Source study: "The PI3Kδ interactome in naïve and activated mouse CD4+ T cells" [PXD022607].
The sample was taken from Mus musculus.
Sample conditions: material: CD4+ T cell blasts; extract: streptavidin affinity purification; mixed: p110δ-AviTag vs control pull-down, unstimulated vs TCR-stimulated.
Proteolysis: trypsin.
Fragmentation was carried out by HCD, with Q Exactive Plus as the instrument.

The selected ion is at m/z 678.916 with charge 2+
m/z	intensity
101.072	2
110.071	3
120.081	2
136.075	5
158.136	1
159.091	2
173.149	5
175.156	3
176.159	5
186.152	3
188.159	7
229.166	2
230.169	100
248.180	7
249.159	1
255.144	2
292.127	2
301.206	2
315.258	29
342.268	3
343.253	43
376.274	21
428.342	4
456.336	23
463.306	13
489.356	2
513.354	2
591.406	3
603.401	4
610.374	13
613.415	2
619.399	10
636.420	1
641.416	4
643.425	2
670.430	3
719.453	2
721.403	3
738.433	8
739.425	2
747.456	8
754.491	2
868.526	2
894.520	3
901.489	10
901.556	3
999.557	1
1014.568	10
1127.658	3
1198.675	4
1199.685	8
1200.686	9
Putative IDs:
1. (tmt)-ILYQFSK(tmt) (99%)
Modifications: a TMT 6/10/11-plex tag on the N-terminus and a TMT 6/10/11-plex tag on K7; Chemical formula: C60[13C]8H107N11[15N]2O15; Intensity explained: 73%; Bond coverage: 6 of 6; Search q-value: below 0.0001; Source protein: PH and SEC7 domain-containing protein 4 (Psd4, Q8BLR5); Residues: 608-614; Species: Mus musculus; Observed mass: 1355.817 Da; Order taken from the database: none
Peak labels:
101.072	2	imm Q
110.071	3	none
120.081	2	imm F
136.075	5	imm Y
158.136	1	none
159.091	2	none
173.149	5	none
175.156	3	none
176.159	5	none
186.152	3	none
188.159	7	none
229.166	2	none
230.169	100	cleaved tag
248.180	7	none
249.159	1	none
255.144	2	none
292.127	2	internal-YQ
301.206	2	none
315.258	29	a1
342.268	3	none
343.253	43	b1
376.274	21	y1
428.342	4	a2
456.336	23	b2
463.306	13	y2
489.356	2	none
513.354	2	none
591.406	3	a3
603.401	4	none
610.374	13	y3
613.415	2	none
619.399	10	b3
636.420	1	none
641.416	4	none
643.425	2	none
670.430	3	none
719.453	2	none
721.403	3	y4-NH3
738.433	8	y4
739.425	2	none
747.456	8	b4
754.491	2	none
868.526	2	none
894.520	3	b5
901.489	10	y5
901.556	3	none
999.557	1	none
1014.568	10	none
1127.658	3	none
1198.675	4	none
1199.685	8	none
1200.686	9	none